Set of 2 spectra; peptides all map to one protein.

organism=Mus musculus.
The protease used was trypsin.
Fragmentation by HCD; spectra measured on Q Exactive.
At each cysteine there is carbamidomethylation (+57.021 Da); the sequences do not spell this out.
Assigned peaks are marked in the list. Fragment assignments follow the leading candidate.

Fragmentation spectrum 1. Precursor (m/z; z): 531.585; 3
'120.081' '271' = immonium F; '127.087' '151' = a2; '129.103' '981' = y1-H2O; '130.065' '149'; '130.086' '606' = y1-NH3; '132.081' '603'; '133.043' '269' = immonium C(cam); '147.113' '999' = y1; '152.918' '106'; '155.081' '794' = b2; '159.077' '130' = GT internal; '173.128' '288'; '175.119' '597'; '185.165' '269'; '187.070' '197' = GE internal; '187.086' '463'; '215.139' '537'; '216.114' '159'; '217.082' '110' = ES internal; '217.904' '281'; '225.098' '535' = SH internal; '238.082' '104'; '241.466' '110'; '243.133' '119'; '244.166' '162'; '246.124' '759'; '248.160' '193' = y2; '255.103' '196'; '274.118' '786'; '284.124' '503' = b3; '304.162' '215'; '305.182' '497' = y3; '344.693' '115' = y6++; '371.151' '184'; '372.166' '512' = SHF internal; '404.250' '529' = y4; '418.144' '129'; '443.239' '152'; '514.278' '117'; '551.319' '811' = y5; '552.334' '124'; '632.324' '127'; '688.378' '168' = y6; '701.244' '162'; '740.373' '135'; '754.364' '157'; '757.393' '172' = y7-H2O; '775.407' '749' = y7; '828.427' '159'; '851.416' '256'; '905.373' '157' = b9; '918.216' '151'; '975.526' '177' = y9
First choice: PGESCSTVSHFVGTK
Posterior probability: 99%

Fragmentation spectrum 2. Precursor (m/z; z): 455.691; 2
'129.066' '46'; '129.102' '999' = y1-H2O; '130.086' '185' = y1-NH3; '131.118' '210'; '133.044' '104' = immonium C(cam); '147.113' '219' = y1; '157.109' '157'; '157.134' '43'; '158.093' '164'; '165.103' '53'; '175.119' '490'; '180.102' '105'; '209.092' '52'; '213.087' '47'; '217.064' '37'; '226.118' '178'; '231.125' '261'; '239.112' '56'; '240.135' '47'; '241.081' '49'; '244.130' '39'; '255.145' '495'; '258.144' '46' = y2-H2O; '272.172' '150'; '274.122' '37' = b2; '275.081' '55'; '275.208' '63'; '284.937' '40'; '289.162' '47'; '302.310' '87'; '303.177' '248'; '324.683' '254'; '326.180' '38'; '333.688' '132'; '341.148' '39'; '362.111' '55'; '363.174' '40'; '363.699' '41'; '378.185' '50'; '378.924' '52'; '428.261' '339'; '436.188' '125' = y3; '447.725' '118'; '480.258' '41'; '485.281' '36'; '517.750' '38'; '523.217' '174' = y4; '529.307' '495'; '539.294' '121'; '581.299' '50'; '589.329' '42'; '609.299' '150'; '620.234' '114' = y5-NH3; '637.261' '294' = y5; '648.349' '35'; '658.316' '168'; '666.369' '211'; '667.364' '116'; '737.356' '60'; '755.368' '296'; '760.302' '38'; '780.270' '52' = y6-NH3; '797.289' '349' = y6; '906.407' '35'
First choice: ICNSCEK
Posterior probability: 99%

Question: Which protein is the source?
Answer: Prostate and testis expressed protein 4 (Pate4, Q09098).

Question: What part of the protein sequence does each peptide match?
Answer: ICNSCEK (25-31), PGESCSTVSHFVGTK (48-62).

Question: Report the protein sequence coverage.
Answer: 22 of 99 residues, which is 22%.